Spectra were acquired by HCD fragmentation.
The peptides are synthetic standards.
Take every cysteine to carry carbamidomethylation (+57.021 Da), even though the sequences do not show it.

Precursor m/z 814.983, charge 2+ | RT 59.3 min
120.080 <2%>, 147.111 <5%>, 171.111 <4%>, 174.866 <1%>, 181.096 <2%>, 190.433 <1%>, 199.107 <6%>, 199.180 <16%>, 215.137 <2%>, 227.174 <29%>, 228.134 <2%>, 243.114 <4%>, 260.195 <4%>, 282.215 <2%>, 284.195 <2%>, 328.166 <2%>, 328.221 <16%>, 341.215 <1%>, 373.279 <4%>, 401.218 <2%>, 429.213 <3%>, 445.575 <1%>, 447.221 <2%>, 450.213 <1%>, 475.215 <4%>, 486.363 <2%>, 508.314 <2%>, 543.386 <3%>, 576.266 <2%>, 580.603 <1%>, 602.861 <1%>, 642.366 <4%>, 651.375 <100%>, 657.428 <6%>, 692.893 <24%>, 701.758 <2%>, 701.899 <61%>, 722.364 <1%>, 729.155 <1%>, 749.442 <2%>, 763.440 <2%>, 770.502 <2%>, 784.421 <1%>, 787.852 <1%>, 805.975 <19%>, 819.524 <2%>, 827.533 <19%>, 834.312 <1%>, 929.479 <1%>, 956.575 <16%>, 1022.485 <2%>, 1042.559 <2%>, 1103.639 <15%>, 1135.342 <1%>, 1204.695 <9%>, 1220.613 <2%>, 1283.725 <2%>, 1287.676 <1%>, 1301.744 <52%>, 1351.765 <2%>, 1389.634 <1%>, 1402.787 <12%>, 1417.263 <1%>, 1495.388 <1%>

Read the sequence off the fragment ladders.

For the precursor at m/z 814.983 in charge state 2+, the neutral mass is 1627.951 Da.

y-ion ladder, read starting at the C-terminus, from H2O plus a proton (19.018):
y1 147.111: +128.093 = K
y2 260.195: +113.084 = L/I
y3 373.279: +113.084 = L/I
y4 486.363: +113.084 = L/I
y5 543.386: +57.023 = G
y6 657.428: +114.042 = N
y7 770.502: +113.074 = L/I
y8 827.533: +57.031 = G
y9 956.575: +129.042 = E
y10 1103.639: +147.064 = F
y11 1204.695: +101.056 = T
y12 1301.744: +97.049 = P
y13 1402.787: +101.043 = T
Gap between the last y ion and the whole peptide (MH+): 226.17 = maybe L/I + L/I

From the N-terminus, the b series, with one proton (1.007) as its origin:
b2 227.174: +226.167 = maybe L/I + L/I
b3 328.221: +101.047 = T

Together the steps give {226.167}TPTFEGLNGLLLK, with each open stretch written as its mass. Mass does not tell L from I, so L stands for either.

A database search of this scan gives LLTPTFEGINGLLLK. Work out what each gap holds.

226.167 Da is LL, whose residues add up to 226.168.
The whole peptide comes to 1627.955 Da, against 1627.951 measured.

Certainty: 99%
Explained peaks: immonium F at 120.080, y1 at 147.111, int. GI at 171.111, int. TP-H2O at 181.096, int. TP at 199.107, a2 at 199.180, int. LT at 215.137, b2 at 227.174, int. IN at 228.134, y2 at 260.195, int. GLL at 284.195, b3 at 328.221, y3 at 373.279, int. TPTF at 447.221, int. PTFE at 475.215, y4 at 486.363, b5-H2O at 508.314, y5 at 543.386, y12-H2O++ at 642.366, y12++ at 651.375, y6 at 657.428, y13-H2O++ at 692.893, y13++ at 701.899, y14-H2O++ at 749.442, y7 at 770.502, b7-H2O at 784.421, prec-H2O++ at 805.975, y8 at 827.533, y9 at 956.575, y10 at 1103.639, y11 at 1204.695, y12-H2O at 1283.725, y12 at 1301.744, b13-H2O at 1351.765, y13 at 1402.787